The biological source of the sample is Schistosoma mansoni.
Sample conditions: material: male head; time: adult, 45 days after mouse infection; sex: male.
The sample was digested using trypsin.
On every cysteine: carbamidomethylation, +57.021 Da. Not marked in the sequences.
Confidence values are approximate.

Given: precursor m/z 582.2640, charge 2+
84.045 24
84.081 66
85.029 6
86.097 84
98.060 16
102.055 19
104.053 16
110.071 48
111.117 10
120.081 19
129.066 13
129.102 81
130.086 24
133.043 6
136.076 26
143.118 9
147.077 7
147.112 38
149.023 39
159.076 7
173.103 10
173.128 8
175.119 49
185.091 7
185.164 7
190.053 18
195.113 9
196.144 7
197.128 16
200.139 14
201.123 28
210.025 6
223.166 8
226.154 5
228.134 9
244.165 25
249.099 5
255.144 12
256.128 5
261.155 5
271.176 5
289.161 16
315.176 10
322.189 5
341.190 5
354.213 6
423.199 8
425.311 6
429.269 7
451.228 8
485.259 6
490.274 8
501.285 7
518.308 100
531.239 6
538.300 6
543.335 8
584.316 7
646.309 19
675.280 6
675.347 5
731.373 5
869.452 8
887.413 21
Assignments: imm Q-NH3 (84.045), imm K-NH3 (84.081), imm M (104.053), y1-H2O (129.102), y1-NH3 (130.086), imm C(cam) (133.043), y1 (147.112), b1 (190.053), y2-H2O (226.154), y2 (244.165), y3-H2O (354.213), y5 (646.309)
Candidate peptides:
#1 (+42.01)-M(+15.99)QTVCNQPK (fairly high)
PTMs: acetylation on the N-terminus and oxidation on M1
Chemical formula: C46H78N14O17S2
Share of listed intensity explained: 30%
Cleavages seen: 4 of 8
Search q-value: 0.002
Protein match: Small ribosomal subunit protein uS9 (C4QU02)
Position in protein: 1-9
Protein's organism: Schistosoma mansoni
Precursor neutral mass: 1162.513 Da
Order taken from the database: Q2-V4, C5-Q7